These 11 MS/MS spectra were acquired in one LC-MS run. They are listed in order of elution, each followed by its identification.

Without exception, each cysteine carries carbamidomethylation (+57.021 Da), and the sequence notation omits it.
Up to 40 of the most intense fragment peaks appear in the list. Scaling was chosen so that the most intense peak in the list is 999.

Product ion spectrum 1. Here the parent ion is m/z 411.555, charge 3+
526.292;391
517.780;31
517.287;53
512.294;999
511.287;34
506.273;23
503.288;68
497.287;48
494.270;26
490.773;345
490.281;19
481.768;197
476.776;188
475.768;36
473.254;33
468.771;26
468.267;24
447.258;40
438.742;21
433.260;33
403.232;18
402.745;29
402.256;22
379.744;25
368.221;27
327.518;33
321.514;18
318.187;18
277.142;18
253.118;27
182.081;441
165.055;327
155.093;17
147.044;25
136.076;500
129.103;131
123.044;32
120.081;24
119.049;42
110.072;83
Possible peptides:
* HRTAIRSASAY	probable, 90%
Peak annotations:
m/z 110.072: Imm-H
m/z 136.076: Imm-Y
m/z 182.081: y1
m/z 253.118: y2
m/z 277.142: b2-NH3
m/z 368.221: b6 2+
m/z 438.742: b8-NH3 2+
m/z 447.258: b8 2+
m/z 481.768: b9-H2O 2+
m/z 490.773: b9 2+
m/z 517.287: b10-H2O 2+
m/z 517.780: b10-NH3 2+
m/z 526.292: b10 2+

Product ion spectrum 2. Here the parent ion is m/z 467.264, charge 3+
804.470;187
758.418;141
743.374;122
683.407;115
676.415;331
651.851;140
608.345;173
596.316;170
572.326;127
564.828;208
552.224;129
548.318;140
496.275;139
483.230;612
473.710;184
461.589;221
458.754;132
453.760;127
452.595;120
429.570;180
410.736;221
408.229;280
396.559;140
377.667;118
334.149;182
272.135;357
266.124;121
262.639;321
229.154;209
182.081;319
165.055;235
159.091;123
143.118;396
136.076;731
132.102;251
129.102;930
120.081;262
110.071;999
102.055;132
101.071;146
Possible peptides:
* RDPNLQKRYPL	secure, 99%
Peak annotations:
m/z 101.071: Imm-Q
m/z 132.102: y1
m/z 136.076: Imm-Y
m/z 229.154: y2
m/z 272.135: b2
m/z 461.589: p-NH3 3+
m/z 483.230: b4
m/z 496.275: b8-NH3 2+
m/z 548.318: y4
m/z 564.828: y9 2+
m/z 596.316: b5
m/z 676.415: y5
m/z 804.470: y6

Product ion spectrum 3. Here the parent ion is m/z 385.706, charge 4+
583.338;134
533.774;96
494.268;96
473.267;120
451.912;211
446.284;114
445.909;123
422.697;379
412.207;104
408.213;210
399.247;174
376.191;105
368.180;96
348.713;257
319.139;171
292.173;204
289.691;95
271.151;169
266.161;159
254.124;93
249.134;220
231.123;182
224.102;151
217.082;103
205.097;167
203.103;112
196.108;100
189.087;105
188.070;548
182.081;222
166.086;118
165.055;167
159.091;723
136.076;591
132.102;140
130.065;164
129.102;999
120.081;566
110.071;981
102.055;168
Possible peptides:
* RNKSNEDLHKLW	secure, 99%
Peak annotations:
m/z 102.055: Imm-E
m/z 110.071: Imm-H
m/z 159.091: Imm-W
m/z 205.097: y1
m/z 254.124: b2-NH3
m/z 271.151: b2
m/z 292.173: y4 2+
m/z 348.713: y5 2+
m/z 399.247: b3
m/z 408.213: b10 3+
m/z 422.697: b7 2+
m/z 445.909: b11 3+
m/z 446.284: y3
m/z 494.268: int(DLHK)
m/z 583.338: y4

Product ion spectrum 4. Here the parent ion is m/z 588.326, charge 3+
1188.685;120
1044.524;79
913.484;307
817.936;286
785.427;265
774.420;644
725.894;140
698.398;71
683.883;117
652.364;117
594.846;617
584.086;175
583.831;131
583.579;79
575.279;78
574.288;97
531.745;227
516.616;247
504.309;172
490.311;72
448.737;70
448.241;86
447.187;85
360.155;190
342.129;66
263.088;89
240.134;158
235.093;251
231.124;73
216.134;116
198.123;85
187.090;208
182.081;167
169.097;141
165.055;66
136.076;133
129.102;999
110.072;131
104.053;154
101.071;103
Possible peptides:
* KSPFDPNNKRVKGIY	probable, 90%
Peak annotations:
m/z 136.076: Imm-Y
m/z 182.081: y1
m/z 198.123: b2-H2O
m/z 216.134: b2
m/z 360.155: int(PFD)
m/z 447.187: int(SPFD)
m/z 516.616: y13 3+
m/z 575.279: b5
m/z 594.846: y10 2+
m/z 652.364: y11 2+
m/z 725.894: y12 2+
m/z 774.420: y13 2+
m/z 817.936: y14 2+
m/z 1188.685: y10

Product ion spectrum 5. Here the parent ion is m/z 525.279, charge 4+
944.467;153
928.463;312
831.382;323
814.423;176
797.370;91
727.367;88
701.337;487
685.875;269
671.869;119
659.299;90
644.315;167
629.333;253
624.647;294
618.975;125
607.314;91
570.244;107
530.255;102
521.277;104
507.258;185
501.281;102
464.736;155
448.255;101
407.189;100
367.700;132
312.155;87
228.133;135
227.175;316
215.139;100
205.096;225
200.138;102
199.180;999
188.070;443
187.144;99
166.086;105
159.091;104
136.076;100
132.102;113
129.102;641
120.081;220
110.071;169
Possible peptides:
* ILTGDKQETAINIGHSCKL	secure, 99%
Peak annotations:
m/z 110.071: Imm-H
m/z 132.102: y1
m/z 187.144: int(LT-CO)
m/z 199.180: a2
m/z 200.138: int(IN-CO)
m/z 215.139: int(LT)
m/z 227.175: b2
m/z 228.133: int(IN)
m/z 464.736: y8 2+
m/z 507.258: y4
m/z 521.277: y9 2+
m/z 607.314: y11 2+
m/z 624.647: y17 3+
m/z 644.315: y5
m/z 701.337: y6
m/z 814.423: y7
m/z 928.463: y8

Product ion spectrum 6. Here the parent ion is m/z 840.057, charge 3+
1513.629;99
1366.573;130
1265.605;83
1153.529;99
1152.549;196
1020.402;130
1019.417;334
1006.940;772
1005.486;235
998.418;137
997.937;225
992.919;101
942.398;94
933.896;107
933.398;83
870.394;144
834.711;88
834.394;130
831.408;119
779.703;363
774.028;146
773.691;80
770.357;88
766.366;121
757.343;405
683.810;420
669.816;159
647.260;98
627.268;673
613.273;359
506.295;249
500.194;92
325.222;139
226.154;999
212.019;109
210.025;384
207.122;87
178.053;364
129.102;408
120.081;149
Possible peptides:
* MDRGEGGTTNPHIFPEGSEPKVY	probable, 90%
Peak annotations:
m/z 120.081: Imm-F
m/z 226.154: int(PK)
m/z 325.222: int(PKV)
m/z 500.194: int(PEGSE)
m/z 506.295: y4
m/z 627.268: b12 2+
m/z 683.810: b13 2+
m/z 757.343: b14 2+
m/z 870.394: b16 2+
m/z 997.937: b19-H2O 2+
m/z 998.418: b19-NH3 2+
m/z 1005.486: y9
m/z 1006.940: b19 2+
m/z 1019.417: b10
m/z 1152.549: y10

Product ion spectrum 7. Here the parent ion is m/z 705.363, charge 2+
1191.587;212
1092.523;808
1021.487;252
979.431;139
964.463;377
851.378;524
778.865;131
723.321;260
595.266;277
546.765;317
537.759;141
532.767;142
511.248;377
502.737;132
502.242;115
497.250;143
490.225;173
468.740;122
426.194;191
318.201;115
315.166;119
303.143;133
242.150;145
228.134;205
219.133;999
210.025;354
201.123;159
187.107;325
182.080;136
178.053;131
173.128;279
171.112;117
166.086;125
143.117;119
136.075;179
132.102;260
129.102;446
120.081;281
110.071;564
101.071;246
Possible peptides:
* SPCHIQQIGAVSL	secure, 99%
Peak annotations:
m/z 101.071: Imm-Q
m/z 110.071: Imm-H
m/z 132.102: y1
m/z 143.117: int(IG-CO)
m/z 171.112: int(IG)
m/z 187.107: int(VS)
m/z 201.123: y2-H2O
m/z 219.133: y2
m/z 228.134: int(GAV)
m/z 242.150: int(IQ)
m/z 315.166: int(GAVS)
m/z 318.201: y3
m/z 426.194: b7 2+
m/z 502.242: b9-H2O 2+
m/z 502.737: b9-NH3 2+
m/z 511.248: b9 2+
m/z 537.759: b10-H2O 2+
m/z 546.765: b10 2+
m/z 595.266: b5
m/z 723.321: b6
m/z 851.378: b7
m/z 964.463: b8
m/z 1021.487: b9
m/z 1092.523: b10
m/z 1191.587: b11

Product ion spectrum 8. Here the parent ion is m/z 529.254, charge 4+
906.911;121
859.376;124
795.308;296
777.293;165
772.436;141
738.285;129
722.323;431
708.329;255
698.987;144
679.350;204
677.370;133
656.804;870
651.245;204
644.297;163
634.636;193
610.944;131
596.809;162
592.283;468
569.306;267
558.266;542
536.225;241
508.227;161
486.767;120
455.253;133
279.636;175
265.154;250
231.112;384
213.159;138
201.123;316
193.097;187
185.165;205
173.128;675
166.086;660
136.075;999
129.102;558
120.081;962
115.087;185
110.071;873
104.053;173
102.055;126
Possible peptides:
* RHPEARSSFDEMLPGTHF	probable, 90%
Peak annotations:
m/z 102.055: Imm-E
m/z 104.053: Imm-M
m/z 110.071: Imm-H
m/z 120.081: Imm-F
m/z 166.086: y1
m/z 231.112: y4 2+
m/z 279.636: y5 2+
m/z 558.266: y5
m/z 592.283: b10 2+
m/z 656.804: b11 2+
m/z 722.323: b12 2+

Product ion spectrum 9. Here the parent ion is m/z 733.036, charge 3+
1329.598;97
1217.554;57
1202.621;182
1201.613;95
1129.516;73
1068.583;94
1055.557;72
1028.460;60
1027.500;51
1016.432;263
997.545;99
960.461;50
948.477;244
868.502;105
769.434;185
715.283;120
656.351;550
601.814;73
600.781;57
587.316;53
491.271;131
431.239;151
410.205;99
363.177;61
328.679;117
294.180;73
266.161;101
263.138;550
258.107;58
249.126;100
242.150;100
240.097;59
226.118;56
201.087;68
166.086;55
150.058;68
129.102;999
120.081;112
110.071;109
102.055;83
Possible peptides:
* (ac)-MKPGATGESDLAEVLPQHKF	secure, 99%
Peak annotations:
m/z 102.055: Imm-E
m/z 110.071: Imm-H
m/z 120.081: Imm-F
m/z 166.086: y1
m/z 201.087: int(AE)
m/z 226.118: int(PQ)
m/z 266.161: int(HK)
m/z 294.180: y2
m/z 328.679: y5 2+
m/z 363.177: int(PQH)
m/z 431.239: y3
m/z 491.271: int(PQHK)
m/z 600.781: b12 2+
m/z 656.351: y5
m/z 769.434: y6
m/z 868.502: y7
m/z 948.477: y18 2+
m/z 997.545: y8
m/z 1016.432: b10
m/z 1068.583: y9
m/z 1129.516: b11
m/z 1329.598: b13

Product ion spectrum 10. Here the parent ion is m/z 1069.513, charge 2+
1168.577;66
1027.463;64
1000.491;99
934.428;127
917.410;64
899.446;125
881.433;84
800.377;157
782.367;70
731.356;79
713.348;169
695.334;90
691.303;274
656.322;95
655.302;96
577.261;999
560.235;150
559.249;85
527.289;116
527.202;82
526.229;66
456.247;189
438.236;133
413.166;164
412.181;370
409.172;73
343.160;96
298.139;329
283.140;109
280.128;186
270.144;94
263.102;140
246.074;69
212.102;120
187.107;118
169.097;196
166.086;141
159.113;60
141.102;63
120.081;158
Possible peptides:
* SVSSLAEGSVTSVGSVNPAENF	probable, 90%
Peak annotations:
m/z 120.081: Imm-F
m/z 159.113: a2
m/z 166.086: y1
m/z 169.097: b2-H2O
m/z 187.107: b2
m/z 212.102: int(NP)
m/z 263.102: y2-NH3
m/z 280.128: y2
m/z 283.140: int(NPA)
m/z 298.139: int(PAE)
m/z 343.160: b4-H2O
m/z 409.172: y3
m/z 412.181: int(NPAE)
m/z 456.247: b5-H2O
m/z 559.249: y5-H2O
m/z 560.235: y5-NH3
m/z 577.261: y5
m/z 656.322: b7-H2O
m/z 691.303: y6
m/z 713.348: b8-H2O
m/z 731.356: b8
m/z 800.377: b9-H2O
m/z 899.446: b10-H2O
m/z 934.428: y9
m/z 1000.491: b11-H2O

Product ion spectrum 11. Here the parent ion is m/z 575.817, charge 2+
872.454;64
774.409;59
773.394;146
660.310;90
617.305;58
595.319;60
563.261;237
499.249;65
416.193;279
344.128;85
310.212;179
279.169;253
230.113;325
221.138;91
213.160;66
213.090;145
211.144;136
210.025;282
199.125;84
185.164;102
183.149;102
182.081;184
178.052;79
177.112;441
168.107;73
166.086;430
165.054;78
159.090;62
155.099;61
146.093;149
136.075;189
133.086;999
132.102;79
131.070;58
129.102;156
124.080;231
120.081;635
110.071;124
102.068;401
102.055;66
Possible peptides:
* TQWFPIVIF	secure, 99%
Peak annotations:
m/z 120.081: Imm-F
m/z 159.090: Imm-W
m/z 166.086: y1
m/z 213.090: b2-NH3
m/z 230.113: b2
m/z 279.169: y2
m/z 310.212: int(PIV)
m/z 416.193: b3
m/z 563.261: b4
m/z 660.310: b5
m/z 773.394: b6
m/z 872.454: b7

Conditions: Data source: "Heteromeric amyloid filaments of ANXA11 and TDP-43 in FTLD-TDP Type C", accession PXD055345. The sample is from Homo sapiens. The sample: material: prefrontal cortex, sarkosyl-insoluble filament extract; clinical group: FTLD-TDP type C; extract: sarkosyl-insoluble, chymotrypsin digest; fraction: 4. Protease for the digest: chymotrypsin. The instrument in this experiment was Q Exactive Plus; ions were fragmented by HCD.